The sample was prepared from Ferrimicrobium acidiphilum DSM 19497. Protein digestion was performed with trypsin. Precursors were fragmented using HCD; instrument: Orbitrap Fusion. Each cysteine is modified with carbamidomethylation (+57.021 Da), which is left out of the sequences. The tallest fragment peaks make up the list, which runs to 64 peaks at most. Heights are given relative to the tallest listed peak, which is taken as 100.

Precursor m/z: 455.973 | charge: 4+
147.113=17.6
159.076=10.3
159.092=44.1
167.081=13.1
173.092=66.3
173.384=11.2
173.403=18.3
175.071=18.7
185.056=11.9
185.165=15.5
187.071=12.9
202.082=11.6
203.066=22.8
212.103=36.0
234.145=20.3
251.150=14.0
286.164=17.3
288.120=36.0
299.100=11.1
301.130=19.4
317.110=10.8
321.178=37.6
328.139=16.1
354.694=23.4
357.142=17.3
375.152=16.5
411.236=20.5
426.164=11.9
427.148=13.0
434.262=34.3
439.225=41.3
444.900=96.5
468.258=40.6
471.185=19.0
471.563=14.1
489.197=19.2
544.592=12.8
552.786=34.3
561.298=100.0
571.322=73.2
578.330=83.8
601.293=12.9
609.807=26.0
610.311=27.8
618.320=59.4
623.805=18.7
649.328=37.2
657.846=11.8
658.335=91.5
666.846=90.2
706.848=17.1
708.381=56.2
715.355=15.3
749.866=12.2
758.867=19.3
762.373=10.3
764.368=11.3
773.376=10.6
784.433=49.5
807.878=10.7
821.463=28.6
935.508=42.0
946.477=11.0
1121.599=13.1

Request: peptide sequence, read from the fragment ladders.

The neutral mass calculated from the precursor m/z 455.973 and charge 4+ is 1819.863 Da.

Start at 19.018 (water plus a proton) and follow the y series from the C-terminus:
y1 147.113: +128.095 = K
y2 234.145: +87.032 = S
y3 321.178: +87.033 = S
y4 434.262: +113.084 = L/I
y5 571.322: +137.060 = H
y6 708.381: +137.059 = H
y7 821.463: +113.082 = L/I
y8 935.508: +114.045 = N
From: last y ion; to: whole peptide (MH+); difference: 885.36 = a gap, not read here

Beginning at a proton (1.007), read the b ions from the N-terminus:
b2 173.092: +172.085 = maybe A + T; order not shown
b3 288.120: +115.028 = D
b4 375.152: +87.032 = S
b5 489.197: +114.045 = N

b 489.197 plus y 935.508 differs from the neutral mass plus two protons by 397.17 = a gap, not read here

These steps get as far as (172.085 Da)DSN(397.17 Da)NLHHLSSK, leaving the gaps open. Leu and Ile weigh the same, so both are written L.

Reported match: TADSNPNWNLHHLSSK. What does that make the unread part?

- TA: calculated 172.085, observed 172.085
- PNW: calculated 397.175, observed 397.17
The whole peptide comes to 1819.860 Da, against 1819.863 measured.

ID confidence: 0.99
Identified fragments: {"y1": 147.113, "internal AD-CO": 159.076, "imm(W)": 159.092, "b2": 173.092, "internal SS": 175.071, "internal DS-H2O": 185.056, "internal AD": 187.071, "internal SN": 202.082, "internal DS": 203.066, "internal NP": 212.103, "y2": 234.145, "internal LH": 251.150, "y5^2+": 286.164, "b3": 288.120, "internal DSN-H2O": 299.100, "internal NW": 301.130, "internal DSN": 317.110, "y3": 321.178, "y6^2+": 354.694, "b4-H2O": 357.142, "b4": 375.152, "y7^2+": 411.236, "y4": 434.262, "y11^3+": 444.900, "y8^2+": 468.258, "b5-H2O": 471.185, "b5": 489.197, "y9-NH3^2+": 552.786, "y9^2+": 561.298, "y5": 571.322, "y10-NH3^2+": 609.807, "y10-NH3^2+ isotope": 610.311, "y10^2+": 618.320, "y11-H2O^2+": 657.846, "y11-NH3^2+": 658.335, "y11^2+": 666.846, "y6": 708.381, "y12-NH3^2+": 715.355, "y13-NH3^2+": 758.867, "internal PNWNLH": 762.373, "y7": 821.463, "y8": 935.508}